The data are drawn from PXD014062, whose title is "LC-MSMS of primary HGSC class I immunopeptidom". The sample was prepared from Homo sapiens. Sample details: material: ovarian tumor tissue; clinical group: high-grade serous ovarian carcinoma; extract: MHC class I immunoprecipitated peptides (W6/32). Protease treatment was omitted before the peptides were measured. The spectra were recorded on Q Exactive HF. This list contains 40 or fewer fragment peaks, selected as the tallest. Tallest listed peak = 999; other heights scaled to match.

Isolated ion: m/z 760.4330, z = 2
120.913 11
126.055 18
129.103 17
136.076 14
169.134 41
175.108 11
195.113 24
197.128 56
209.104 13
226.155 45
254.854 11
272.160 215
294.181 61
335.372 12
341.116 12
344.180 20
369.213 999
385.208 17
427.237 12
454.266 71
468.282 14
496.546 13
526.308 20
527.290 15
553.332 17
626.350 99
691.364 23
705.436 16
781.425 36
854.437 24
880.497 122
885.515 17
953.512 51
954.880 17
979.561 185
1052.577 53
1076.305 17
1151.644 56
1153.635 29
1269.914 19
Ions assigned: 169.134 [int. VP-CO], 175.108 [y2], 195.113 [int. PP], 197.128 [int. VP], 226.155 [int. PK], 272.160 [y3], 294.181 [int. VPP], 369.213 [y4], 427.237 [int. VPMV], 454.266 [int. PKEV], 468.282 [y5], 526.308 [int. PMVVV], 626.350 [b6], 854.437 [b8], 953.512 [b9], 1052.577 [b10], 1151.644 [b11]
Best candidate: TAPKEVPMVVVPPVG [99%]
Modified residues: none
Elemental formula: C70H118N16O19S
Calculated monoisotopic mass: 1518.8480 Da
Mass error: +2.3 ppm
Share of listed intensity explained: 73%
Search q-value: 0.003
Protein match: Ribosome-binding protein 1 (RRBP1, Q9P2E9)
Protein positions: 172-186
Observed mass: 1518.851 Da